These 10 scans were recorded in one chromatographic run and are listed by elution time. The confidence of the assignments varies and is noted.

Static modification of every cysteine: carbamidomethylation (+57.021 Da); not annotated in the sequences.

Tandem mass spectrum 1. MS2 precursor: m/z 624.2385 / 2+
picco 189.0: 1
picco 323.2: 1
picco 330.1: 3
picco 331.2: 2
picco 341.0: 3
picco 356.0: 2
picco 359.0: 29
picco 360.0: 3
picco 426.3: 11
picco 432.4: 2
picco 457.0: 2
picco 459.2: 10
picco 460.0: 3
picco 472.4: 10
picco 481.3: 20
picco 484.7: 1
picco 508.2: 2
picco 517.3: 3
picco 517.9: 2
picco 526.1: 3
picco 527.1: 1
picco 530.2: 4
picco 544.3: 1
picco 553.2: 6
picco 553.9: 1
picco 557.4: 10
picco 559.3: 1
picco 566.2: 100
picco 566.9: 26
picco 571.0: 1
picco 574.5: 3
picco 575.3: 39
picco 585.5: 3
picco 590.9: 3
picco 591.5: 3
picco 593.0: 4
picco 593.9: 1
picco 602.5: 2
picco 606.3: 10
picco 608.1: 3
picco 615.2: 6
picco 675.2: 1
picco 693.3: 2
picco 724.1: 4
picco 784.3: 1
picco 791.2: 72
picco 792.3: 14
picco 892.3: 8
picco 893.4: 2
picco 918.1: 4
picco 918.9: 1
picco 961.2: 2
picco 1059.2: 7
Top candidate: STS[+79.9663]TPTS[+79.9663]PGPR
Estimated probability: 95%
Residues whose order the peaks leave open: S1-T2, P5-T6, P8-R11
Annotated peaks:
  426.3 y4
  593.0 y5 +S[+79.9663]
  791.2 y7 +PT
  892.3 y8 +T
  1059.2 y9 +S[+79.9663]
  530.2 y9++
  457.0 b4
  693.3 y7-H3PO4
  481.3 y9-H3PO4++
  359.0 b4-H3PO4
  724.1 b7-H3PO4
  526.1 a5
  575.3 p-H3PO4++
  615.2 p-H2O++
  360.0 b4-H3PO4 isotope
  593.9 y5 isotope
  792.3 y7 isotope
  893.4 y8 isotope

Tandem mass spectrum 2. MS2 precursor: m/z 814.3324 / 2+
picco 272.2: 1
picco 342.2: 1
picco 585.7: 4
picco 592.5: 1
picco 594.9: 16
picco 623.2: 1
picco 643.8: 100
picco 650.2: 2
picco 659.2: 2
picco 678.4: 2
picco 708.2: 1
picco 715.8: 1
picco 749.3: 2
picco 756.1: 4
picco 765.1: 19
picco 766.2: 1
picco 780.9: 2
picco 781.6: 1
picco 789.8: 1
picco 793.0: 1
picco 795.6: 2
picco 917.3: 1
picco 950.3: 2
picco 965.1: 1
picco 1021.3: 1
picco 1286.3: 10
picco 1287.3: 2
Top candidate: VIEPPAAS[+79.9663]CPSS[+79.9663]PR
Estimated probability: 75%
Alternatives: VIEPPAAS[+79.9663]CPS[+79.9663]SPR, 15%
Annotated peaks for the leading candidate:
  272.2 y2 +PR
  950.3 y7
  643.8 y11++
  342.2 b3 +VIE
  678.4 b7
  594.9 y11-H3PO4++
  756.1 y13-H2O++

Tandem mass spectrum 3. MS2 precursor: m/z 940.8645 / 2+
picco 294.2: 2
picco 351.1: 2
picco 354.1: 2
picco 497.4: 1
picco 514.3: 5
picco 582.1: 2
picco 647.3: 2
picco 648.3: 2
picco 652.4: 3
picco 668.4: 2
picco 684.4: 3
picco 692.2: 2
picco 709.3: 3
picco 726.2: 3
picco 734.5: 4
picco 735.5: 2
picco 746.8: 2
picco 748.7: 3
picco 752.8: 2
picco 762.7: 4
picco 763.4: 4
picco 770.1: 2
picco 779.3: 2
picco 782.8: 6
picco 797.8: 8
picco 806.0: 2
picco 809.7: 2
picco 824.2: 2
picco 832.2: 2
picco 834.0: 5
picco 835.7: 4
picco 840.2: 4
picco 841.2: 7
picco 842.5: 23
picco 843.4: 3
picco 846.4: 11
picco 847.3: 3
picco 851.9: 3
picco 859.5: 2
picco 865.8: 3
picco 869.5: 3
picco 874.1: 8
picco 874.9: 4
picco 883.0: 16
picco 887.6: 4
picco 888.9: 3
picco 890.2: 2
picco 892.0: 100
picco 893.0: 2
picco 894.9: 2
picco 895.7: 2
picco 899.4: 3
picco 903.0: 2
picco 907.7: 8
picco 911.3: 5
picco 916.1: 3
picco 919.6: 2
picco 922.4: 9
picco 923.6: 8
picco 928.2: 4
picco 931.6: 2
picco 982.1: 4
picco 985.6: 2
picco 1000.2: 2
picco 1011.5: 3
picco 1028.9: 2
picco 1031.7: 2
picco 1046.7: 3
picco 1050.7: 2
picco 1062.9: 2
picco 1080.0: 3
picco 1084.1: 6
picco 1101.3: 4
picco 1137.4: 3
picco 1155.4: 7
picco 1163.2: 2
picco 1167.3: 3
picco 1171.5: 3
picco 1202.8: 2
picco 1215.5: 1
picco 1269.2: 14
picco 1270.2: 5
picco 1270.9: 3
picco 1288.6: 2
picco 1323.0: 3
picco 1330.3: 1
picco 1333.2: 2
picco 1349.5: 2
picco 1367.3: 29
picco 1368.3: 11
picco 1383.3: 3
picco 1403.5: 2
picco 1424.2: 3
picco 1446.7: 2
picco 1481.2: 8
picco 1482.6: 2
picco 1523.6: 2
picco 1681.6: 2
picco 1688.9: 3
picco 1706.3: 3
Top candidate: AQSLNPDASGSS[+79.9663]CS[+79.9663]LAR
Estimated probability: 35%
Alternatives: AQSLNPDASGS[+79.9663]SCS[+79.9663]LAR, 20%; AQSLNPDASGS[+79.9663]S[+79.9663]CSLAR, 10%; AQSLNPDAS[+79.9663]GSSCS[+79.9663]LAR, 10%; something else, 25%
Annotated peaks for the leading candidate:
  1084.1 y9
  1155.4 y10 +A
  1367.3 y12 +PD
  1481.2 y13 +N
  797.8 y14++ +L
  841.2 y15++ +S
  726.2 b7
  842.5 y7-H3PO4
  899.4 y8-H3PO4
  1269.2 y12-H3PO4
  1383.3 y13-H3PO4
  709.3 b7-NH3
  1424.2 b14-H3PO4
  1167.3 a12
  892.0 p-H3PO4++
  843.4 y7-H3PO4 isotope
  1368.3 y12 isotope

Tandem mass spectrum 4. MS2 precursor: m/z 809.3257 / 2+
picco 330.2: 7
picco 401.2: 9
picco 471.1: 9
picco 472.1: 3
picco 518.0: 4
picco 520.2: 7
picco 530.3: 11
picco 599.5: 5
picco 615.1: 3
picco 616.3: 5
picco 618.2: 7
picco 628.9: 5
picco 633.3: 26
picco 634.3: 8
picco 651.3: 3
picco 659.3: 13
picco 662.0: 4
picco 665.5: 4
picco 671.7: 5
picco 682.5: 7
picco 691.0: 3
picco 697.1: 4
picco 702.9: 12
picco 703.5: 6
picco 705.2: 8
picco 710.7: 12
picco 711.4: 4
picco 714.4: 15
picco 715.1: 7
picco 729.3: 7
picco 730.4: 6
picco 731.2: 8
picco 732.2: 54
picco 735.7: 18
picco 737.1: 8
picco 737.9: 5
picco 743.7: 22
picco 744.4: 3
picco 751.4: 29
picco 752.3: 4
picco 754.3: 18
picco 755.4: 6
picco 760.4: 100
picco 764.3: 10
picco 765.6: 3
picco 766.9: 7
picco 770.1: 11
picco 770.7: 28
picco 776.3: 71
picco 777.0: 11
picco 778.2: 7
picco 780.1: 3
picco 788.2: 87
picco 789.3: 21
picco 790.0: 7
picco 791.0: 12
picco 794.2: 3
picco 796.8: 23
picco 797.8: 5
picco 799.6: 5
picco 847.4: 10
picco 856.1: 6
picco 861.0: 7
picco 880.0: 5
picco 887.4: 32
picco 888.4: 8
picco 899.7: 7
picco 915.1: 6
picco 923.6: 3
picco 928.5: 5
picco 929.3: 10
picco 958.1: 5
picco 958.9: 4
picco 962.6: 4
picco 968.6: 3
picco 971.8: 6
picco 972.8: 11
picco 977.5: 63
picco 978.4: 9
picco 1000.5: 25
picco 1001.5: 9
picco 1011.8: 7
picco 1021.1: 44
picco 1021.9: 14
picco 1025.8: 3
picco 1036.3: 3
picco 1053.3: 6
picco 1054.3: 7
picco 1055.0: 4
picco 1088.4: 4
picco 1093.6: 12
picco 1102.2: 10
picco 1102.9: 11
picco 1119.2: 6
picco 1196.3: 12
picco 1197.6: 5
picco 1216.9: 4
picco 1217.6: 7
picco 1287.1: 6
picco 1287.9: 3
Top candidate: S[+79.9663]SS[+79.9663]PVLVEEEPER
Estimated probability: 60%
Alternatives: SS[+79.9663]S[+79.9663]PVLVEEEPER, 30%; S[+79.9663]S[+79.9663]SPVLVEEEPER, 10%
Annotated peaks for the leading candidate:
  401.2 y3 +PER
  530.3 y4 +E
  659.3 y5 +E
  788.2 y6 +E
  887.4 y7 +V
  1000.5 y8 +L
  618.2 b5
  731.2 b6 +L
  1088.4 b9 +VEE
  520.2 b5-H3PO4
  633.3 b6-H3PO4
  732.2 b7-H3PO4
  760.4 p-H3PO4++
  634.3 b6-H3PO4 isotope
  789.3 y6 isotope
  888.4 y7 isotope
  1001.5 y8 isotope

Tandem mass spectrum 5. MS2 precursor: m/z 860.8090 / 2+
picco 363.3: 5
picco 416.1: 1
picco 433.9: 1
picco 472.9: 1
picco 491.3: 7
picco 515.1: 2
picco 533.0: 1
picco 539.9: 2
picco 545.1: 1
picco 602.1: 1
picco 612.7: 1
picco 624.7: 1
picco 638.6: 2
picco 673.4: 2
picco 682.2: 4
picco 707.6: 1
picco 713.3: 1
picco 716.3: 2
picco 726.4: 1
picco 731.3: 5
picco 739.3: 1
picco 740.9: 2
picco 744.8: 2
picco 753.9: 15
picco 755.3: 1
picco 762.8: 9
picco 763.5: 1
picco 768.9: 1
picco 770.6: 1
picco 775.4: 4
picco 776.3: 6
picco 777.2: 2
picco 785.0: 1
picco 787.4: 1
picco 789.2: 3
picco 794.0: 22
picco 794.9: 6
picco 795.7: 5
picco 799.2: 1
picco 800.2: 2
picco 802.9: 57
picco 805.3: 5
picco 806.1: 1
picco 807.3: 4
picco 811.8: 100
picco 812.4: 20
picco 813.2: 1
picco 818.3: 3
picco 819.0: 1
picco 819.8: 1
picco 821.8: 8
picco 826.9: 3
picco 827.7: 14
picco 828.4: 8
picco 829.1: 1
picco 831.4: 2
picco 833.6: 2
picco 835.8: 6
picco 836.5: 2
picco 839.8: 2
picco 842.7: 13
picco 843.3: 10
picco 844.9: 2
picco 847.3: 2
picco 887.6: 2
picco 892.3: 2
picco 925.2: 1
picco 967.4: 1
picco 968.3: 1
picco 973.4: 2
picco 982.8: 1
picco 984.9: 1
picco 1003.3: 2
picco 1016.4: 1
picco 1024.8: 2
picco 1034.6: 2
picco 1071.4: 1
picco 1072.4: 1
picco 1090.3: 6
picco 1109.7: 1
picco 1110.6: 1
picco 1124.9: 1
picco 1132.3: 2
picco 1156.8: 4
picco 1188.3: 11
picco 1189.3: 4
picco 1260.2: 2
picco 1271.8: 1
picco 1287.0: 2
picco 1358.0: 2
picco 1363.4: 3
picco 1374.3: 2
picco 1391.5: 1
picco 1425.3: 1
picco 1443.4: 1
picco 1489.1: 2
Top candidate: MQSSVS[+79.9663]ESS[+79.9663]FQMGR
Estimated probability: 95%
Residues whose order the peaks leave open: M1-V5, S6-E7, S9-F10, M12-R14
Annotated peaks:
  363.3 y3 +MGR
  491.3 y4 +Q
  805.3 y6 +S[+79.9663]F
  892.3 y7 +S
  1188.3 y9 +S[+79.9663]E
  1090.3 y9-H3PO4
  1363.4 y12-H3PO4
  515.1 b5-H2O
  682.2 b6-H2O
  731.3 b7-H3PO4
  818.3 b8-H3PO4
  1132.3 b10-H3PO4
  1391.5 b12-H3PO4
  811.8 p-H3PO4++
  806.1 y6 isotope
  1189.3 y9 isotope

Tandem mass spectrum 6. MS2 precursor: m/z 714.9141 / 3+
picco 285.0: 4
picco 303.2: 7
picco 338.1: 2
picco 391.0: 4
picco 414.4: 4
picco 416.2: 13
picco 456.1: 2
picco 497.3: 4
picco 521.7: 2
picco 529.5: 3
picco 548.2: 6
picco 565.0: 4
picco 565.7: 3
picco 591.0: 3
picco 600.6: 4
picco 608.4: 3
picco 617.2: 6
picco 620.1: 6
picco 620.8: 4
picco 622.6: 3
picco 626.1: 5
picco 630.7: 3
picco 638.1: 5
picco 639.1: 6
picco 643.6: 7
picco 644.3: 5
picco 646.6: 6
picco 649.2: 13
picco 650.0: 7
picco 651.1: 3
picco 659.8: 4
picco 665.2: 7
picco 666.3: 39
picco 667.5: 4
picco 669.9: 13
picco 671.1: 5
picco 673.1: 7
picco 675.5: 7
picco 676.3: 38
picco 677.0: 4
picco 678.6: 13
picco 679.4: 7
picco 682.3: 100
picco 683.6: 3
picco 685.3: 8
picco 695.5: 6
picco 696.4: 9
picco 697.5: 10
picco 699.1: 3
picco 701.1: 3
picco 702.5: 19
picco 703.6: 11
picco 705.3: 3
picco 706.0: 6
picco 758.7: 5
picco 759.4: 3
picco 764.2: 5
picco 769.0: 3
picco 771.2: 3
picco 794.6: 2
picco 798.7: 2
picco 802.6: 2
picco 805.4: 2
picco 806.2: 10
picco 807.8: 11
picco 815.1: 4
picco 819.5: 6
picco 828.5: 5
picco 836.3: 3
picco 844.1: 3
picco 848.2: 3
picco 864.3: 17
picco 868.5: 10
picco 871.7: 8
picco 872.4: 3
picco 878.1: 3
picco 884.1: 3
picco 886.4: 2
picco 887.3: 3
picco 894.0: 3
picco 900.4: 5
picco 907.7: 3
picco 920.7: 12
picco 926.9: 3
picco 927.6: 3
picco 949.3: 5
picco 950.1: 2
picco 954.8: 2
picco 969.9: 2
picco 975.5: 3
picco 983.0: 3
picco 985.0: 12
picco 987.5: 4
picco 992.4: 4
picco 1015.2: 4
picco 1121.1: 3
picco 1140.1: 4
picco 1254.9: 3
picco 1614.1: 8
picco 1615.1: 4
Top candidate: T[+79.9663]SSDDES[+79.9663]EEDEDDLLQR
Estimated probability: 35%
Alternatives: TS[+79.9663]SDDES[+79.9663]EEDEDDLLQR, 15%; TSS[+79.9663]DDES[+79.9663]EEDEDDLLQR, 15%; T[+79.9663]SS[+79.9663]DDESEEDEDDLLQR, 10%; something else, 25%
Annotated peaks for the leading candidate:
  303.2 y2 +QR
  416.2 y3 +L
  644.3 y5 +DL
  759.4 y6 +D
  1140.1 b9
  807.8 b13++
  864.3 b14++ +L
  920.7 b15++ +L
  985.0 b16++ +Q
  666.3 y11-H3PO4++
  338.1 b3-H2O
  617.2 b6-H3PO4
  521.7 b9-H3PO4++
  871.7 b15-H3PO4++
  682.3 p-H3PO4+++

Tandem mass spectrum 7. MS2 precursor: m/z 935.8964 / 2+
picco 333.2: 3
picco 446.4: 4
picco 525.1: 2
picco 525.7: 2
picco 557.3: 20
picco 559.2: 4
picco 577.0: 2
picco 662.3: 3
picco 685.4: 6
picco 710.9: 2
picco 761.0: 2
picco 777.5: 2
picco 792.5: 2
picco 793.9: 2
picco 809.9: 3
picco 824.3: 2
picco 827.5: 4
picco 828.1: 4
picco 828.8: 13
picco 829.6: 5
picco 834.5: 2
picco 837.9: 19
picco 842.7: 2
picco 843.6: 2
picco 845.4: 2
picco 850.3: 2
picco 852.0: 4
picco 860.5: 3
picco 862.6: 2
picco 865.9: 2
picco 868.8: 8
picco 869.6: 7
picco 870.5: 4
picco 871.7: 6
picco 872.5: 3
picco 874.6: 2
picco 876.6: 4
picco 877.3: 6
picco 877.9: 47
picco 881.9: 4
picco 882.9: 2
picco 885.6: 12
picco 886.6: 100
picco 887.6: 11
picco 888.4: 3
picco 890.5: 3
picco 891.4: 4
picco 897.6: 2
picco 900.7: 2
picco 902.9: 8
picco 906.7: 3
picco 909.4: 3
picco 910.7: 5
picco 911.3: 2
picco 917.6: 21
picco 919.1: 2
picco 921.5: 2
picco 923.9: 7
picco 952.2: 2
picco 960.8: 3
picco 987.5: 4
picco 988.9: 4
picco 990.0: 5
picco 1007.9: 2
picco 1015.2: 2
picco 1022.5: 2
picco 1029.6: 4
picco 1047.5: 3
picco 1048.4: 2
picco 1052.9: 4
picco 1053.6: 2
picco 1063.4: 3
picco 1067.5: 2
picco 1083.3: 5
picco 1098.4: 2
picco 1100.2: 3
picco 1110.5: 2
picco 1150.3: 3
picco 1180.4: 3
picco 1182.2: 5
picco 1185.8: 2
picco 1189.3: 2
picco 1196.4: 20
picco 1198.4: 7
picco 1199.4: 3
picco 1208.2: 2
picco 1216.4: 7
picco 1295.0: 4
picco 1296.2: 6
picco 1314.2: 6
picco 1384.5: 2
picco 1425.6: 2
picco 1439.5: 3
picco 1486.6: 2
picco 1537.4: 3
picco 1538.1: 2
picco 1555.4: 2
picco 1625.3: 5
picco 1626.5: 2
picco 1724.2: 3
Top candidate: FS[+79.9663]SSSVS[+79.9663]GSSLQPALEK
Estimated probability: 40%
Alternatives: FSS[+79.9663]SSVS[+79.9663]GSSLQPALEK, 20%; FSSS[+79.9663]SVS[+79.9663]GSSLQPALEK, 15%; FSSSS[+79.9663]VS[+79.9663]GSSLQPALEK, 10%; something else, 15%
Annotated peaks for the leading candidate:
  557.3 y5
  685.4 y6 +Q
  885.6 y8 +SL
  1029.6 y10 +GS
  1196.4 y11 +S[+79.9663]
  577.0 b6-H3PO4
  1216.4 b12-H3PO4
  1384.5 b14-H3PO4
  886.6 p-H3PO4++

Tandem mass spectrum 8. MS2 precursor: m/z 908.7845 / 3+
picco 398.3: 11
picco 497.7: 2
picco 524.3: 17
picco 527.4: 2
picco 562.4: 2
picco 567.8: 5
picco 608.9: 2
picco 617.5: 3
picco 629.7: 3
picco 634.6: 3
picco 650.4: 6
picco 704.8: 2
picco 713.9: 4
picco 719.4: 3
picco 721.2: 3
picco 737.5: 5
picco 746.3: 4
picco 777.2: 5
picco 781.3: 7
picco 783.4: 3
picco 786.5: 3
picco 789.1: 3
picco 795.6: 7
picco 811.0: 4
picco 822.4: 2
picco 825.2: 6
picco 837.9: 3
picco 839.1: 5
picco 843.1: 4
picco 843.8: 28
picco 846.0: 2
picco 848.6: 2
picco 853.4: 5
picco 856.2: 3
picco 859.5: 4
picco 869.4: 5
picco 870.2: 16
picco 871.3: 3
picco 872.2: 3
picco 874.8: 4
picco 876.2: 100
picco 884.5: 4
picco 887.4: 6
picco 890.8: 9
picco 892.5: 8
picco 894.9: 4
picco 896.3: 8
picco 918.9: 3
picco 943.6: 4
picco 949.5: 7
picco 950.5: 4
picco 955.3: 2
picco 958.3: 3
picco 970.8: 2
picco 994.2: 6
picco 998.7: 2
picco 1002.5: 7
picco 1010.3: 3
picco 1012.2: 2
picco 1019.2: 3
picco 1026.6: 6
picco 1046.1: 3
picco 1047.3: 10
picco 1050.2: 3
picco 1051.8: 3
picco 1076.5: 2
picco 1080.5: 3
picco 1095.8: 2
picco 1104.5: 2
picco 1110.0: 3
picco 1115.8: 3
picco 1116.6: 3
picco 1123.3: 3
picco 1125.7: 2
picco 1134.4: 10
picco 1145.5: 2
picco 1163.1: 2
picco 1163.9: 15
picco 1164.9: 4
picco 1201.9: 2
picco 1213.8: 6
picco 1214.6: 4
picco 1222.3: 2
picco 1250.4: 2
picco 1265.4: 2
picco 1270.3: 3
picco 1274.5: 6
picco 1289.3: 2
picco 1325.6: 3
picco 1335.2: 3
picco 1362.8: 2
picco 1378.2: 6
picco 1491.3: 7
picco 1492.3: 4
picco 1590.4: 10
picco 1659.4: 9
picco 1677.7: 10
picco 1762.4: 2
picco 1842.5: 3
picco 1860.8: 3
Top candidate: TPVPAVS[+79.9663]PGS[+79.9663]PEVLVSPPQVVEPPGK
Estimated probability: 75%
Alternatives: T[+79.9663]PVPAVSPGS[+79.9663]PEVLVSPPQVVEPPGK, 15%; T[+79.9663]PVPAVS[+79.9663]PGSPEVLVSPPQVVEPPGK, 5%
Annotated peaks for the leading candidate:
  398.3 y4
  853.4 y8
  1047.3 y10 +PP
  524.3 y10++
  1134.4 y11 +S
  1080.5 y20++
  1213.8 y23++ +PAV
  1378.2 b13
  1491.3 b14 +L
  1590.4 b15 +V
  1677.7 b16 +S
  1163.9 b22++
  955.3 b10-H3PO4
  1659.4 b16-H2O
  876.2 p-H3PO4+++
  1492.3 b14 isotope

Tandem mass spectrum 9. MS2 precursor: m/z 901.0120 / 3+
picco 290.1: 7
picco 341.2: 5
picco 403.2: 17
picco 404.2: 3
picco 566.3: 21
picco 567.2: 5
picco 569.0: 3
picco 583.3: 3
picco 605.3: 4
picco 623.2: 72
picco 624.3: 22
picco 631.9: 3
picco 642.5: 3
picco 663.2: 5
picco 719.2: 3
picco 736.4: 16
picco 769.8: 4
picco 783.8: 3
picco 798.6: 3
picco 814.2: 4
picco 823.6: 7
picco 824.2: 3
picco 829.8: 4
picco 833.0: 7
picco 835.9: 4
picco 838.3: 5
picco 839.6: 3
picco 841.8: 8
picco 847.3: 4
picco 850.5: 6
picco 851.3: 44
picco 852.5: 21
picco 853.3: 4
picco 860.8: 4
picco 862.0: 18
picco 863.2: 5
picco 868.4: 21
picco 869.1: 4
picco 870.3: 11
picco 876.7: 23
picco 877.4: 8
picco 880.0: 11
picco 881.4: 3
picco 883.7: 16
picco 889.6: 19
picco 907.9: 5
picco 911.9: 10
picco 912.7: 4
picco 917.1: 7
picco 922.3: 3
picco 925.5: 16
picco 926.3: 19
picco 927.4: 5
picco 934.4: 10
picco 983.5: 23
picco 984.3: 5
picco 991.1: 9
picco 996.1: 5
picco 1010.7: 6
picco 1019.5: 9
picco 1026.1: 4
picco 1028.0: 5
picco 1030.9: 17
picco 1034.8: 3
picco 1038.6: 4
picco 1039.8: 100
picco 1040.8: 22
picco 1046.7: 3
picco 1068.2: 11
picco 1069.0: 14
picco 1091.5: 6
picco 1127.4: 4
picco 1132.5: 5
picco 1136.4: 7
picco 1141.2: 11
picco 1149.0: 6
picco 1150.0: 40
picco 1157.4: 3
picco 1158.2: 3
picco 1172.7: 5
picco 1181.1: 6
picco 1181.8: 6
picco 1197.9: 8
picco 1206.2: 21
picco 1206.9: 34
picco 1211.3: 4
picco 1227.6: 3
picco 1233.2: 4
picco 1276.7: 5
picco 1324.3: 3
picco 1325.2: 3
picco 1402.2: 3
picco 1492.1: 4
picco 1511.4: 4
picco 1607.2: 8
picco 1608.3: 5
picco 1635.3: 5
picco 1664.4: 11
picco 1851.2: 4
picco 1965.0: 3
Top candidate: GLAVAGGGES[+79.9663]SDS[+79.9663]EDDGWDIGYLDR
Estimated probability: 65%
Alternatives: GLAVAGGGES[+79.9663]S[+79.9663]DSEDDGWDIGYLDR, 25%; GLAVAGGGESS[+79.9663]DS[+79.9663]EDDGWDIGYLDR, 10%
Annotated peaks for the leading candidate:
  290.1 y2 +DR
  403.2 y3 +L
  566.3 y4 +Y
  623.2 y5 +G
  736.4 y6 +I
  851.3 y7 +D
  911.9 y15++
  1181.1 y21++
  341.2 b4
  583.3 b8
  1664.4 b17
  926.3 b18++ +W
  983.5 b19++ +D
  1039.8 b20++ +I
  1068.2 b21++ +G
  1150.0 b22++ +Y
  1206.9 b23++ +L
  1010.7 y17-H3PO4++
  1136.4 y20-H2O++
  783.8 b17-H3PO4++
  876.7 b18-H3PO4++
  934.4 b19-H3PO4++
  991.1 b20-H3PO4++
  1030.9 b20-H2O++
  1019.5 b21-H3PO4++
  1157.4 b23-H3PO4++
  1197.9 b23-H2O++ or b23-NH3++
  404.2 y3 isotope
  567.2 y4 isotope
  624.3 y5 isotope
  852.5 y7 isotope

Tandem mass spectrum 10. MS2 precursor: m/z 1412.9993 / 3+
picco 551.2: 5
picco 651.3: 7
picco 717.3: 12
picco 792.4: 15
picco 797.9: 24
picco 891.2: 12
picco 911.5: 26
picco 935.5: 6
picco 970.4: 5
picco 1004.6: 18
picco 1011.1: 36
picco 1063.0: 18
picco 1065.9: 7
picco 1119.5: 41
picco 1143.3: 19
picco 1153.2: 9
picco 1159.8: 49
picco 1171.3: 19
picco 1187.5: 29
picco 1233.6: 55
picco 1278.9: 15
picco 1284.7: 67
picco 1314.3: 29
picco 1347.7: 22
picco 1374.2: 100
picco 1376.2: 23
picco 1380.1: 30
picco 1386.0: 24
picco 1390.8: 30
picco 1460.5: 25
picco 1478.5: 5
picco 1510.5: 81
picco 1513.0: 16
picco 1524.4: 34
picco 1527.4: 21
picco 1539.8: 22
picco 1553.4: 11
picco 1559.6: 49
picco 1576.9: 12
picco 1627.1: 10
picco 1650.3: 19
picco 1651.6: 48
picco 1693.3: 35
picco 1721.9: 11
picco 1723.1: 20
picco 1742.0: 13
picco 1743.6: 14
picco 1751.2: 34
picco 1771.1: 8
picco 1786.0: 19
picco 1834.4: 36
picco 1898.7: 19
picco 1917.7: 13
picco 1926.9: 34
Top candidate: LAEAPSPAPTPSPTPLEDFGLQTSAS[+79.9663]PGRLS[+79.9663]PDFVEELR
Estimated probability: 60%
Alternatives: LAEAPSPAPTPSPTPLEDFGLQTS[+79.9663]ASPGRLS[+79.9663]PDFVEELR, 25%; something else, 15%
Annotated peaks for the leading candidate:
  792.4 y6
  1004.6 y8 +PD
  1171.3 y9 +S[+79.9663]
  1284.7 y10 +L
  797.9 y13++ +PGR
  1011.1 y17++
  1233.6 y21++
  1460.5 y25++
  1559.6 y27++ +PT
  1651.6 y29++ +PS
  1751.2 y31++ +PT
  1926.9 y35++
  935.5 b10
  1119.5 b12 +PS
  1159.8 b23++
  1723.1 b33++
  1576.9 y13-H2O
  911.5 y16-H3PO4++
  1065.9 y18-H2O++
  1693.3 y30-H2O++
  1742.0 y31-H2O++
  1786.0 y33-H3PO4++
  551.2 b6-H2O

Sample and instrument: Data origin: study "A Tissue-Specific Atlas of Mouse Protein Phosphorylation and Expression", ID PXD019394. The sample was sourced from Mus musculus. Sample details: run type: fraction series; material: testis; extract: phosphopeptides, SCX-IMAC enrichment; fraction: 2. Peptides were generated by digestion with trypsin. Recorded with CID fragmentation (instrument: LTQ Orbitrap). Expect fragment mass errors of up to 0.5 m/z.